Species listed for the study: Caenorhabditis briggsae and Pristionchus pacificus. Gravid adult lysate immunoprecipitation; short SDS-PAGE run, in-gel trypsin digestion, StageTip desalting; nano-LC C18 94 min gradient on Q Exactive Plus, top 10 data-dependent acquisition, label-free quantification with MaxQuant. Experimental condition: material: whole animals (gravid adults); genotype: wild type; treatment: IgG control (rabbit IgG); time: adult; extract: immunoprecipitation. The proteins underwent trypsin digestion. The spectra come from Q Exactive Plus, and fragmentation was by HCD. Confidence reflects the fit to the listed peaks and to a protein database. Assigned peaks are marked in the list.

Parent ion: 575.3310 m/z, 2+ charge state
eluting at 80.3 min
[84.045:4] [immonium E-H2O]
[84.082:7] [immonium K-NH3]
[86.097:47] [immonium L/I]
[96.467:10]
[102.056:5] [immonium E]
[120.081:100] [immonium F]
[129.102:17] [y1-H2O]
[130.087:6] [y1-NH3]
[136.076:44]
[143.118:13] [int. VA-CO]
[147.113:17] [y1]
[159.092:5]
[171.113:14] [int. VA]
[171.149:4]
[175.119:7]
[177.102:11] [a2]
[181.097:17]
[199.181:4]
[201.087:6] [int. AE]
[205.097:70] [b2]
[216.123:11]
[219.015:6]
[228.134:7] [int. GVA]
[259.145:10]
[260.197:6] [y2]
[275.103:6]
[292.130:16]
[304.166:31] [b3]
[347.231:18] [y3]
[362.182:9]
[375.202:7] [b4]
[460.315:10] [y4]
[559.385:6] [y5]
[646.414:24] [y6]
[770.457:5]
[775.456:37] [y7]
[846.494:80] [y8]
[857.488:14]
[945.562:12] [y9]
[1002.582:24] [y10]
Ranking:
1. FGVAESVISLK	99%
Mods: none; Chemical formula: C53H88N12O16; Monoisotopic mass: 1148.6441 Da; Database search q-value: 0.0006; Protein match: Cap-specific mRNA (nucleoside-2'-O-)-methyltransferase 2 (WBGene00118197, A0A2A6BF34); Species: Pristionchus pacificus; Residues the ladder does not order: none